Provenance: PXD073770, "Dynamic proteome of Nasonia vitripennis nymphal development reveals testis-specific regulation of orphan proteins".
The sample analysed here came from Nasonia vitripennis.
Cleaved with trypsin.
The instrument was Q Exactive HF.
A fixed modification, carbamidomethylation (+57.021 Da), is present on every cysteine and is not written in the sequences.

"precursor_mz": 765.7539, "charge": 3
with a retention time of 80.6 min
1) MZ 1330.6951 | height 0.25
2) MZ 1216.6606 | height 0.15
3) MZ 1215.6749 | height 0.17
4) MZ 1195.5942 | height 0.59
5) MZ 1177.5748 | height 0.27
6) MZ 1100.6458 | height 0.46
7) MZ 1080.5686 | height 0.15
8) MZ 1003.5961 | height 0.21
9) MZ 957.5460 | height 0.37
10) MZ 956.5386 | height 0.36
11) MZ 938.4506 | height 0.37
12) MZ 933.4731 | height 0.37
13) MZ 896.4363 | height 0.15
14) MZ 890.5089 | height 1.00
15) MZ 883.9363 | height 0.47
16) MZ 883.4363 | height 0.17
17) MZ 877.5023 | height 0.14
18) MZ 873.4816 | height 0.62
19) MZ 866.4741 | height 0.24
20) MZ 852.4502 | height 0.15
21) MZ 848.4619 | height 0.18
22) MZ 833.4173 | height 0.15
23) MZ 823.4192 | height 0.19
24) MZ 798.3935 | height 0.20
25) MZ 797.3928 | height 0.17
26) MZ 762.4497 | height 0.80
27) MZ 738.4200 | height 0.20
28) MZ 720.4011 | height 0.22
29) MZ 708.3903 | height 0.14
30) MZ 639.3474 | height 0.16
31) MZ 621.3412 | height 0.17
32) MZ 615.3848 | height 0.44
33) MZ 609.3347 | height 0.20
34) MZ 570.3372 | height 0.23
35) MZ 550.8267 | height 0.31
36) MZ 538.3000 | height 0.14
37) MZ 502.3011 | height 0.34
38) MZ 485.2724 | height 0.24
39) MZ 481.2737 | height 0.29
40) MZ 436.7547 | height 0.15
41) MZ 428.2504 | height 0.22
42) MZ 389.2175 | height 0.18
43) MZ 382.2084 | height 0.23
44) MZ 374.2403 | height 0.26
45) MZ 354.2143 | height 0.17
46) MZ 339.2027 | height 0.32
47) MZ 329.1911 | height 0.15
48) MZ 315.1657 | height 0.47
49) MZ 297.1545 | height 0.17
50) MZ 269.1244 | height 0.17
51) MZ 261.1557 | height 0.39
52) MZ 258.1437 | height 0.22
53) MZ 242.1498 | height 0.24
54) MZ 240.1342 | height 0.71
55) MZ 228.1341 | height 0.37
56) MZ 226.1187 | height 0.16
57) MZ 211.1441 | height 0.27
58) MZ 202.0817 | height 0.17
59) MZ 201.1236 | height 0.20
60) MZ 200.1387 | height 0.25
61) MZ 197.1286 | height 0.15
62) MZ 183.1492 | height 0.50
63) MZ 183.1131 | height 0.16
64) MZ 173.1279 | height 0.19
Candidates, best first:
#1 EKPGNIVQVDDPIQFLQLNK, 90%
Modifications: none; Formula: C103H167N27O32; Calculated mass: 2294.2270 Da; Mass error: +5.6 ppm; Matched intensity: 65%; Backbone bonds with an ion: 14 of 19; Neutral mass: 2294.240 Da; Order not fixed by the main ion series: E1-K2, P3-I6, N19-K20
Fragment annotation:
261.1557 → y2 +NK
374.2403 → y3 +L
502.3011 → y4 +Q
615.3848 → y5 +L
762.4497 → y6 +F
890.5089 → y7 +Q
1003.5961 → y8 +I
1100.6458 → y9 +P
550.8267 → y9^2
1215.6749 → y10 +D
1330.6951 → y11 +D
258.1437 → b2 +EK
639.3474 → b6
738.4200 → b7 +V
866.4741 → b8 +Q
1080.5686 → b10 +VD
1195.5942 → b11 +D
485.2724 → y4-NH3
873.4816 → y7-NH3
240.1342 → b2-H2O
621.3412 → b6-H2O
720.4011 → b7-H2O
848.4619 → b8-H2O
1177.5748 → b11-H2O
183.1492 → int(PI-CO)
200.1387 → int(NI-CO)
211.1441 → int(PI)
228.1341 → int(NI)
242.1498 → int(IQ)
269.1244 → int(PGN)
339.2027 → int(PIQ)
382.2084 → int(PGNI)
389.2175 → int(IQF)
481.2737 → int(PGNIV)
609.3347 → int(PGNIVQ)